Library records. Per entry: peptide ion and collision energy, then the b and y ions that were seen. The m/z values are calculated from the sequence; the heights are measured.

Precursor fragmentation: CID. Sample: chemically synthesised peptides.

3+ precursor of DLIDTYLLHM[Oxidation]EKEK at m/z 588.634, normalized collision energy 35
1) 768.392(999) = y12++
2) 711.850(472) = y11++
3) 229.118(79) = b2
4) 654.337(54) = y10++
5) 603.813(24) = y9++
6) 342.202(23) = b3
7) 522.281(14) = y8++
8) 680.328(10) = y5
9) 465.739(7) = y7++
10) 409.197(6) = y6++
11) 457.229(6) = b4
12) 558.277(6) = b5
13) 809.395(4) = b13++
14) 834.424(3) = b7
15) 947.508(2) = b8
16) 721.340(2) = b6
17) 404.250(2) = y3
18) 542.787(1) = b9++
19) 680.826(1) = b11++
20) 276.155(1) = y2
21) 616.305(1) = b10++
22) 533.293(1) = y4
23) 202.629(1) = y3++
24) 1084.567(1) = b9
25) 744.874(1) = b12++
26) 1043.555(1) = y8
27) 1360.645(1) = b11
28) 817.387(1) = y6

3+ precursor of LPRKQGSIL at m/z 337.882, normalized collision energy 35
1) 440.772(999) = b8++
2) 449.777(218) = y8++
3) 132.102(82) = y1
4) 384.230(42) = b7++
5) 401.251(8) = y7++
6) 211.144(4) = b2
7) 245.186(3) = y2
8) 367.245(2) = b3
9) 767.452(2) = b7
10) 680.420(1) = b6
11) 340.714(1) = b6++
12) 312.203(1) = b5++
13) 495.340(1) = b4
14) 623.399(1) = b5
15) 184.126(1) = b3++
16) 389.239(1) = y4
17) 248.174(1) = b4++
18) 517.298(1) = y5
19) 645.393(1) = y6

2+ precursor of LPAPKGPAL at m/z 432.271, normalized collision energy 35
1) 375.729(999) = y8++
2) 582.361(314) = y6
3) 653.398(268) = y7
4) 211.144(100) = b2
5) 366.724(83) = b8++
6) 750.451(82) = y8
7) 282.181(80) = b3
8) 327.203(65) = y7++
9) 732.440(42) = b8
10) 291.684(25) = y6++
11) 357.213(18) = y4
12) 485.308(13) = y5
13) 507.329(10) = b5
14) 132.102(10) = y1
15) 331.205(9) = b7++
16) 564.350(9) = b6
17) 661.403(4) = b7
18) 300.192(4) = y3
19) 254.168(3) = b5++
20) 203.139(3) = y2
21) 379.234(2) = b4
22) 243.158(1) = y5++

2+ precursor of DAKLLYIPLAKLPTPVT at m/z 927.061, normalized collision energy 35
1) 1036.640(999) = y10
2) 817.482(617) = b7
3) 867.532(206) = b16++
4) 1149.724(186) = y11
5) 704.398(166) = b6
6) 1312.787(155) = y12
7) 1339.835(114) = b12
8) 869.547(102) = y16++
9) 1537.935(94) = b14
10) 755.466(76) = y7
11) 541.334(73) = b5
12) 1425.872(70) = y13
13) 1538.956(60) = y14
14) 1098.656(59) = b10
15) 514.287(48) = y5
16) 514.313(48) = b9++
17) 826.503(48) = y8
18) 428.250(46) = b4
19) 627.371(40) = y6
20) 316.187(39) = y3
21) 1226.751(38) = b11
22) 769.471(35) = b14++
23) 769.981(35) = y14++
24) 834.029(35) = y15++
25) 1027.619(27) = b9
26) 914.535(14) = b8
27) 939.587(12) = y9
28) 718.947(12) = b13++
29) 315.166(9) = b3
30) 670.421(8) = b12++
31) 713.439(7) = y13++
32) 417.234(6) = y4
33) 1436.888(5) = b13
34) 575.366(4) = y11++
35) 470.297(3) = y9++
36) 1634.988(1) = b15

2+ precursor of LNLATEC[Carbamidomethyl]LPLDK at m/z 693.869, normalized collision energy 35
1) 472.277(999) = y4
2) 975.482(868) = y8
3) 1046.519(565) = y9
4) 874.434(401) = y7
5) 745.391(310) = y6
6) 1159.603(271) = y10
7) 915.460(261) = b8
8) 228.134(215) = b2
9) 341.218(196) = b3
10) 580.305(176) = y10++
11) 585.361(159) = y5
12) 412.255(125) = b4
13) 642.346(74) = b6
14) 1240.624(70) = b11
15) 802.376(61) = b7
16) 262.140(57) = y2
17) 513.303(53) = b5
18) 637.326(46) = y11++
19) 1125.597(44) = b10
20) 488.244(27) = y8++
21) 375.224(25) = y3
22) 1012.513(13) = b9
23) 523.763(8) = y9++
24) 1273.646(7) = y11
25) 373.199(2) = y6++
26) 437.721(1) = y7++

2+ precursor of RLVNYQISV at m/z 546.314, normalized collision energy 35
1) 487.775(999) = b8++
2) 887.510(888) = b7
3) 444.259(397) = b7++
4) 205.118(357) = y2
5) 774.426(299) = b6
6) 318.202(97) = y3
7) 646.367(89) = b5
8) 387.716(71) = b6++
9) 974.542(69) = b8
10) 483.304(63) = b4
11) 446.261(48) = y4
12) 369.261(47) = b3
13) 723.367(37) = y6
14) 609.324(32) = y5
15) 323.687(9) = b5++
16) 270.192(5) = b2
17) 242.156(5) = b4++
18) 822.436(4) = y7
19) 935.520(2) = y8

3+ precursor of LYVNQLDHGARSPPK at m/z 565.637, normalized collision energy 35
1) 709.879(999) = y13++
2) 660.344(320) = y12++
3) 791.410(182) = y14++
4) 277.155(123) = b2
5) 634.331(77) = b11++
6) 425.238(74) = y8++
7) 539.294(48) = y10++
8) 603.323(42) = y11++
9) 849.469(35) = y8
10) 774.900(34) = b14++
11) 482.752(29) = y9++
12) 712.410(25) = y7
13) 677.847(24) = b12++
14) 584.352(23) = y5
15) 490.266(22) = b4
16) 726.373(20) = b13++
17) 376.223(16) = b3
18) 341.218(14) = y3
19) 618.325(13) = b5
20) 655.389(13) = y6
21) 731.409(12) = b6
22) 428.250(11) = y4
23) 846.436(10) = b7
24) 356.709(10) = y7++
25) 244.166(9) = y2
26) 983.495(8) = b8
27) 492.251(6) = b8++
28) 171.113(5) = y3++
29) 328.198(3) = y6++
30) 964.496(2) = y9
31) 1354.686(1) = b12
32) 1111.553(1) = b10
33) 1077.580(1) = y10

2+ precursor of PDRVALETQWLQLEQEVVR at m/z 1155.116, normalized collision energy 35
1) 1528.812(999) = y12
2) 781.420(716) = b7
3) 630.357(591) = y5
4) 1679.875(495) = b14
5) 1299.706(396) = y10
6) 1113.626(392) = y9
7) 872.484(264) = y7
8) 1309.690(261) = b11
9) 1437.749(250) = b12
10) 1010.527(247) = b9
11) 1000.542(244) = y8
12) 1657.854(203) = y13
13) 652.378(185) = b6
14) 1427.764(183) = y11
15) 1196.606(176) = b10
16) 759.400(161) = y6
17) 1550.833(155) = b13
18) 373.256(147) = y3
19) 1841.976(143) = y15
20) 1936.976(140) = b16
21) 1941.044(133) = y16
22) 1770.938(128) = y14
23) 369.188(121) = b3
24) 539.294(104) = b5
25) 882.468(99) = b8
26) 468.257(61) = b4
27) 840.441(60) = b14++
28) 719.378(59) = b12++
29) 502.298(53) = y4
30) 968.992(52) = b16++
31) 904.471(51) = b15++
32) 1807.934(47) = b15
33) 971.026(24) = y16++
34) 921.491(20) = y15++
35) 650.356(19) = y10++
36) 655.349(19) = b11++
37) 775.920(18) = b13++
38) 829.431(17) = y13++
39) 557.317(10) = y9++
40) 714.386(8) = y11++

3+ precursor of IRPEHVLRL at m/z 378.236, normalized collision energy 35
1) 317.177(999) = b5++
2) 401.287(911) = y3
3) 500.355(890) = y4
4) 633.347(274) = b5
5) 496.288(234) = b4
6) 366.711(234) = b6++
7) 501.304(232) = b8++
8) 319.211(221) = y5++
9) 432.259(126) = y7++
10) 288.203(105) = y2
11) 510.309(96) = y8++
12) 270.192(80) = b2
13) 367.245(72) = b3
14) 250.681(52) = y4++
15) 637.414(21) = y5
16) 423.253(21) = b7++
17) 732.415(4) = b6
18) 132.102(3) = y1
19) 863.510(3) = y7
20) 845.499(2) = b7
21) 766.457(1) = y6